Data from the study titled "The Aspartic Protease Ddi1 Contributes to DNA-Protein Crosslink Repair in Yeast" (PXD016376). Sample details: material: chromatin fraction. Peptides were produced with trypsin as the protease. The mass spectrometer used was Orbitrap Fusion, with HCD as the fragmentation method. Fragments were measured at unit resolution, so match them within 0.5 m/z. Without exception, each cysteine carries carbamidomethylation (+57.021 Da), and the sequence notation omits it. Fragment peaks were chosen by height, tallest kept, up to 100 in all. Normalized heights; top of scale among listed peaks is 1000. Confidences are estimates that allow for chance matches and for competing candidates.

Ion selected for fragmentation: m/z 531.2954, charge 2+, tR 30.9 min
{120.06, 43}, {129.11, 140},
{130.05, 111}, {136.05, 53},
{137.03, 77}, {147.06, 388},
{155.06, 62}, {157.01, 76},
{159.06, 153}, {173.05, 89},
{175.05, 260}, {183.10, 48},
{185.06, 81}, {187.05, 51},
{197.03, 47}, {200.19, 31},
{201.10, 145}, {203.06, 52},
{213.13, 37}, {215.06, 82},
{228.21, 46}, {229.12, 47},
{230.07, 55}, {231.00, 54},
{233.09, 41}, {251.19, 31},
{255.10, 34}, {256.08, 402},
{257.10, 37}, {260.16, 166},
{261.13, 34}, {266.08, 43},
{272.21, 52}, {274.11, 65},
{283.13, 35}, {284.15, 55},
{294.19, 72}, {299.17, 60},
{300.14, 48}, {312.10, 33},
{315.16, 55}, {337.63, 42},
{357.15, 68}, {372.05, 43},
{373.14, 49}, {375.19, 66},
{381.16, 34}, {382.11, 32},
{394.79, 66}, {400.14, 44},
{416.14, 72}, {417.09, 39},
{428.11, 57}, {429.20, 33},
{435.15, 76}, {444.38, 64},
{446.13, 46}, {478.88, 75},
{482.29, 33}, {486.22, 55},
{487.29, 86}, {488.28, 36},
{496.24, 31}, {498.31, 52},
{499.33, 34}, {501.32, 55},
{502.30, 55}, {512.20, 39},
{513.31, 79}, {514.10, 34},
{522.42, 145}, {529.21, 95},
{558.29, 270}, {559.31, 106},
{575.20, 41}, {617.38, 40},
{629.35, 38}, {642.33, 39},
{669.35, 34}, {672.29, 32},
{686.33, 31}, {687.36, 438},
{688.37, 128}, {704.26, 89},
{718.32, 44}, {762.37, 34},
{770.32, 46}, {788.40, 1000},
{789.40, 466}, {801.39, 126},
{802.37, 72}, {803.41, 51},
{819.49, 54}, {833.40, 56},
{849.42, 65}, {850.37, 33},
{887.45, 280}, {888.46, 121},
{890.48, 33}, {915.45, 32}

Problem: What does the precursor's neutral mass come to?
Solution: The calculation (m/z − 1.00728) × 2 returns 1060.576 Da.

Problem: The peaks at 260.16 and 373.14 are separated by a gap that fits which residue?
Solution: The spacing comes out at 112.98. That corresponds to leucine or isoleucine (L/I), residue mass 113.08.

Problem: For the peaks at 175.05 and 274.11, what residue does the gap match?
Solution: The gap is 99.06, which matches valine (V), residue mass 99.07.

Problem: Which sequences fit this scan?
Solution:
  SSVTEANIIK 99%

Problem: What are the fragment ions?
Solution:
- 788.40: y7
- 789.40: y7+i
- 687.36: y6
- 256.08: b3-H2O
- 147.06: y1 or a2
- 887.45: y8
- 558.29: y5
- 175.05: b2
- 260.16: y2
- 522.42: precursor-H2O(2+)
- 129.11: y1-H2O
- 688.37: y6+i
- 888.46: y8+i
- 559.31: y5+i
- 487.29: y4
- 157.01: b2-H2O
- 357.15: b4-H2O
- 375.19: b4
- 274.11: b3
- 486.22: b5-H2O
- 373.14: y3
- 575.20: b6
- 488.28: y4+i
- 669.35: y6-H2O
- 672.29: b7-NH3
- 915.45: b9